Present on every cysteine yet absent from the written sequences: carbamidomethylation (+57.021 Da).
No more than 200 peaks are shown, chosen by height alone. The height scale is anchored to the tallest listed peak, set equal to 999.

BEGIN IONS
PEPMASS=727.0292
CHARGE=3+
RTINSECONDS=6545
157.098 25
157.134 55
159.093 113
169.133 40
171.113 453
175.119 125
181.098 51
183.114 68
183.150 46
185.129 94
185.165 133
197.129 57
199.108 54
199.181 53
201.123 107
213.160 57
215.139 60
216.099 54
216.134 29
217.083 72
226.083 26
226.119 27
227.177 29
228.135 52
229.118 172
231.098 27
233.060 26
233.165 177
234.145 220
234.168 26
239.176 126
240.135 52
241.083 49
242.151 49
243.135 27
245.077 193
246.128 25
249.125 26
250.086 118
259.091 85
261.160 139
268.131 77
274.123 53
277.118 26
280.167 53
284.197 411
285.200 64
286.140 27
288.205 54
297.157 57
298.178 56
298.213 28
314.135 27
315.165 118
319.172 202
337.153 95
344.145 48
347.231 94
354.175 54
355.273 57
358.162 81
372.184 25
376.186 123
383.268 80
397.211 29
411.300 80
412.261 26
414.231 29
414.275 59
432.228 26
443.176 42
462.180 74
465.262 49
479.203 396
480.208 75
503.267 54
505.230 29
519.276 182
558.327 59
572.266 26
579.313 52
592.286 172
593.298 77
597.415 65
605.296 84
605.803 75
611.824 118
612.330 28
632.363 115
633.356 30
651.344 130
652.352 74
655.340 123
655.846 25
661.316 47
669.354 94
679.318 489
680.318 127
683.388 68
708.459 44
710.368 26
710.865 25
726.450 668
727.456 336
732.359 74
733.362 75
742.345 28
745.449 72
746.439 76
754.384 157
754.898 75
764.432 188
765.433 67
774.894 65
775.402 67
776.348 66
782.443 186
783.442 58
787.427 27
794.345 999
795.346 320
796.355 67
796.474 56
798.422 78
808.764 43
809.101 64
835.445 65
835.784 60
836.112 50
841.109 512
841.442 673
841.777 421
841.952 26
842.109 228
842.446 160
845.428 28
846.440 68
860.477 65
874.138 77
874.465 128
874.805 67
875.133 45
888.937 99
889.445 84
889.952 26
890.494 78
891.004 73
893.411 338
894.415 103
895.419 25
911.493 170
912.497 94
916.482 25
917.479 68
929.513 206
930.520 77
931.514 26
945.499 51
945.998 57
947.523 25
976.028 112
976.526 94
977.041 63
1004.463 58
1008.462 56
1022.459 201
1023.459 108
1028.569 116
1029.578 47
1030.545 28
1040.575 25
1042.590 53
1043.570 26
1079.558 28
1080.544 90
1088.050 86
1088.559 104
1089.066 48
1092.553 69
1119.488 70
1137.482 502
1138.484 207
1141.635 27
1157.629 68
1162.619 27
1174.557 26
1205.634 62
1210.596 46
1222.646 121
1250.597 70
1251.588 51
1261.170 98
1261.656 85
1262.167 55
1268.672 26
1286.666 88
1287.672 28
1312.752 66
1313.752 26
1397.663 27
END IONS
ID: ENKPSIIFIDEVDSLCGSR (prob. 99%)
PTMs: only the fixed ones
Chemical formula: C93H151N25O33S
Calculated monoisotopic mass: 2178.0627 Da
Matched intensity: 35%
Bond coverage: 13 of 18
Protein match: vesicle-fusing ATPase (NEMVEDRAFT_v1g245819, A7SK75)
Position in protein: 223-241
Measured neutral mass: 2178.066 Da
Peaks accounted for:
m/z 175.12: y1
m/z 216.10: a2
m/z 226.08: b2-18
m/z 226.12: b4-18^2
m/z 231.10: y4-18^2
m/z 280.17: internal-PSI-18
m/z 298.18: internal-PSI
m/z 319.17: y3
m/z 344.15: internal-DEV
m/z 354.18: b3-18
m/z 358.16: internal-IDE
m/z 372.18: b3
m/z 376.19: internal-FID
m/z 462.18: y4-17
m/z 465.26: b8^2
m/z 479.20: y4
m/z 480.21: y4 isotope
m/z 505.23: internal-FIDE
m/z 558.33: internal-PSIIF
m/z 579.31: b10^2
m/z 592.29: y5
m/z 651.34: b6-18
m/z 652.35: b6-18 isotope
m/z 661.32: y6-18
m/z 669.35: b6
m/z 679.32: y6
m/z 680.32: y6 isotope
m/z 764.43: b7-18
m/z 765.43: b7-18 isotope
m/z 782.44: b7
m/z 783.44: b7 isotope
m/z 794.35: y7
m/z 795.35: y7 isotope
m/z 796.36: y7 2nd isotope
m/z 893.41: y8
m/z 894.42: y8 isotope
m/z 895.42: y8 2nd isotope
m/z 911.49: b8-18
m/z 912.50: b8-18 isotope
m/z 929.51: b8
m/z 930.52: b8 isotope
m/z 1022.46: y9
m/z 1023.46: y9 isotope
m/z 1042.59: b9
m/z 1119.49: y10-18
m/z 1137.48: y10
m/z 1138.48: y10 isotope
m/z 1157.63: b10
m/z 1286.67: b11
m/z 1287.67: b11 isotope

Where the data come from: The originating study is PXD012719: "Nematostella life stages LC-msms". Sample origin: Nematostella vectensis. The digest was prepared with trypsin. Note that the data were acquired on Q Exactive with HCD fragmentation.